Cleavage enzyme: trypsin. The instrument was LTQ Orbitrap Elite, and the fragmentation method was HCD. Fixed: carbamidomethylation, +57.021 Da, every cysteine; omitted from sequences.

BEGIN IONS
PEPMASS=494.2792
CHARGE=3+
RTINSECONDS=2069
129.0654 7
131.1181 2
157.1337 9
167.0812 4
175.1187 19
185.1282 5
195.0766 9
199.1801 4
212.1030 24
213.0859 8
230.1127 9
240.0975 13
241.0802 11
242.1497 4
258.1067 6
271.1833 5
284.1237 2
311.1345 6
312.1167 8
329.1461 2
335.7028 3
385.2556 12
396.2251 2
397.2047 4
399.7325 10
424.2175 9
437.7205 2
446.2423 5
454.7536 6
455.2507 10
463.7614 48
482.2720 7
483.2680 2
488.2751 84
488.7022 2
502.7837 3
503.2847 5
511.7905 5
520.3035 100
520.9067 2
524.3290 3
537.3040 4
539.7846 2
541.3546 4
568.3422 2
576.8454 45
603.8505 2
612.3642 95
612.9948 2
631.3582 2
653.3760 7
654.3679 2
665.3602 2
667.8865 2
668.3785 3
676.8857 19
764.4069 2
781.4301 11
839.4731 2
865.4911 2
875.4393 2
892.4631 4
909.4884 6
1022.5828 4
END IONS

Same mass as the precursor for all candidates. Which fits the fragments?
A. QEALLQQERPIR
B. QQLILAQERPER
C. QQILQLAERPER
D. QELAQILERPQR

Answer: A

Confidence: 99%
Annotation: 175.1187 y1, 385.2556 y3, 541.3546 y4, 271.1833 y4(2+), 335.7028 y5(2+), 399.7325 y6(2+), 463.7614 y7(2+), 520.3035 y8(2+), 576.8454 y9(2+), 612.3642 y10(2+), 676.8857 y11(2+), 258.1067 b2, 329.1461 b3, 524.3290 y4-17, 653.3760 y5-17, 781.4301 y6-17, 909.4884 y7-17, 454.7536 y7-18(2+), 455.2507 y7-17(2+), 511.7905 y8-17(2+), 603.8505 y10-17(2+), 667.8865 y11-18(2+), 668.3785 y11-17(2+), 240.0975 b2-18, 241.0802 b2-17, 311.1345 b3-18, 312.1167 b3-17, 424.2175 b4-18, 537.3040 b5-18, 665.3602 b6-18, 539.7846 b9-18(2+), 230.1127 a2, 488.2751 precursor-18(3+), 157.1337 internal-AL-28, 185.1282 internal-AL, 242.1497 internal-LQ